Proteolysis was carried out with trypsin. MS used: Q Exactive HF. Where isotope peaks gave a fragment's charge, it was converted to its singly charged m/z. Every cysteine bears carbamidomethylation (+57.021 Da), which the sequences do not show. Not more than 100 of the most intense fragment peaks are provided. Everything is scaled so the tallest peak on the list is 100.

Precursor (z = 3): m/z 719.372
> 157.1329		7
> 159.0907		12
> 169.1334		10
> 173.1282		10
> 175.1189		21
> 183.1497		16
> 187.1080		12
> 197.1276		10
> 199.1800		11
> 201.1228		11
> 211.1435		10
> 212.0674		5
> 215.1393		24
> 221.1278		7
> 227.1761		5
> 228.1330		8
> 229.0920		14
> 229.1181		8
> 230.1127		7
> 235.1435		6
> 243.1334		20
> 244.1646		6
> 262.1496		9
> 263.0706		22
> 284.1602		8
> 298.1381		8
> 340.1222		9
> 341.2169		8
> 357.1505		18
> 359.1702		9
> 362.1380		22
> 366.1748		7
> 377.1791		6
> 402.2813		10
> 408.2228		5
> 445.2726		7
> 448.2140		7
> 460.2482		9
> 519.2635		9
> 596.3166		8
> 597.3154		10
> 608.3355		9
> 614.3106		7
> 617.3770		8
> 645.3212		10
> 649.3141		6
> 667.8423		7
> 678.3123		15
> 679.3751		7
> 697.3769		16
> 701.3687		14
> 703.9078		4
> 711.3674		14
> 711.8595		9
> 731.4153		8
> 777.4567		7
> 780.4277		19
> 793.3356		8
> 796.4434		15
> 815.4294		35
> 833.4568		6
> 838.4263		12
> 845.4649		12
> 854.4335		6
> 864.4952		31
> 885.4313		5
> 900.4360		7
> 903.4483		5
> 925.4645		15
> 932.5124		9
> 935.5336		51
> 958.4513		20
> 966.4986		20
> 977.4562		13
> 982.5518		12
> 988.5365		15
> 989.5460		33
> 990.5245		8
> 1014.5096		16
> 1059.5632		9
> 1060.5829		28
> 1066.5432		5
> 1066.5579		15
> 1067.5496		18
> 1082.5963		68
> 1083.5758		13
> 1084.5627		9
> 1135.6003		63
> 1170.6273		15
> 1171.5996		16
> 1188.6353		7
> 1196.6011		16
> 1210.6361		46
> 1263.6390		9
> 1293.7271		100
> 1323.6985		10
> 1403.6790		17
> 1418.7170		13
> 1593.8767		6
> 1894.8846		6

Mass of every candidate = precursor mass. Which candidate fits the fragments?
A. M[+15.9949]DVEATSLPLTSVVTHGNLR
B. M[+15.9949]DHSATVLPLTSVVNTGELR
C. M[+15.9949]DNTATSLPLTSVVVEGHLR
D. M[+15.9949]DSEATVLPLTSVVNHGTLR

Choice A, M[+15.9949]DVEATSLPLTSVVTHGNLR.

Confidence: secure, 99%
Fragment matches: y1+ at 175.1189, b2+ at 263.0706, b3-CH4SO+ at 298.1381, b3+ at 362.1380, y5+ at 596.3166, y6-H2O+ at 679.3751, y6+ at 697.3769, y13++ at 703.9078, y7+ at 796.4434, y16++ at 833.4568, y9+ at 982.5518, y10-NH3+ at 1066.5579, y10+ at 1083.5758, y12+ at 1293.7271